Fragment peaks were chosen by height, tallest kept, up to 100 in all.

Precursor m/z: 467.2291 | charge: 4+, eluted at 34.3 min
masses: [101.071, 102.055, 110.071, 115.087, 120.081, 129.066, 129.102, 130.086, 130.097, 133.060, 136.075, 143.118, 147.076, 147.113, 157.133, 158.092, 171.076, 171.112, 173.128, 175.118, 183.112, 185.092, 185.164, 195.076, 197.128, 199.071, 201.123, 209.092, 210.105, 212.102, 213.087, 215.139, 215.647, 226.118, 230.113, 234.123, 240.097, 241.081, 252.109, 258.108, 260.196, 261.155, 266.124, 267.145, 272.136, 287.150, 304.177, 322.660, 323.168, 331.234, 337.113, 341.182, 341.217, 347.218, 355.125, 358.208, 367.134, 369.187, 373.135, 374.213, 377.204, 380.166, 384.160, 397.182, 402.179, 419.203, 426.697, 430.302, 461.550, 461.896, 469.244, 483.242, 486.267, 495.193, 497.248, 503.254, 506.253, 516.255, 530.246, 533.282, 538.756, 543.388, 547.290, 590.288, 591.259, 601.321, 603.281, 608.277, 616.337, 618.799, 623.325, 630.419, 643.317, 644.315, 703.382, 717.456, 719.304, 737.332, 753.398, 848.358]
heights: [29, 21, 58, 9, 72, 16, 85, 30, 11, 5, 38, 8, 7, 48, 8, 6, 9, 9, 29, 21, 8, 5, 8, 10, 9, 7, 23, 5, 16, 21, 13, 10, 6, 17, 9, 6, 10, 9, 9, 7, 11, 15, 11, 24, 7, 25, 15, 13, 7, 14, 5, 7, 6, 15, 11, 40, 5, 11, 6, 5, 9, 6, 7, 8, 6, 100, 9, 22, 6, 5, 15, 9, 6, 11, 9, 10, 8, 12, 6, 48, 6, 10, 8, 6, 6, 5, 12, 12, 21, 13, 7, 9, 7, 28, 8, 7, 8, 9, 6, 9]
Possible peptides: {"FRDPQQELDNHQPNK": 0.99}
Chemical formula: C79H120N26O27
Intensity explained: 49%
Protein: Protein mushroom body miniature (mbm, Q9VPM5)
Taxon: Drosophila melanogaster
Observed mass: 1864.887 Da
Peak labels: y(1) 147.11; y(2) 261.16; y(3) 358.21; y(4) 486.27; y(5) 623.33; y(6)(2+) 369.19; y(7)(2+) 426.70; y(8)(2+) 483.24; b(2) 304.18; b(3) 419.20; b(3)(2+) 210.11; b(4) 516.26; b(5) 644.32; b(5)(2+) 322.66; y(1)-H2O 129.10; y(1)-NH3 130.09; y(3)-NH3 341.18; y(4)-NH3 469.24; y(9)-H2O(2+) 538.76; y(10)-NH3(2+) 603.28; b(2)-NH3 287.15; b(3)-NH3 402.18; int(DNH) 367.13; int(NHQ) 380.17; int(DNHQ) 495.19; int(RDPQ) 497.25; imm(Q) 101.07; imm(E) 102.06; imm(H) 110.07; imm(F) 120.08

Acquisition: Organism of origin: Drosophila melanogaster. The enzyme used for digestion was trypsin. Setup: Q Exactive, HCD.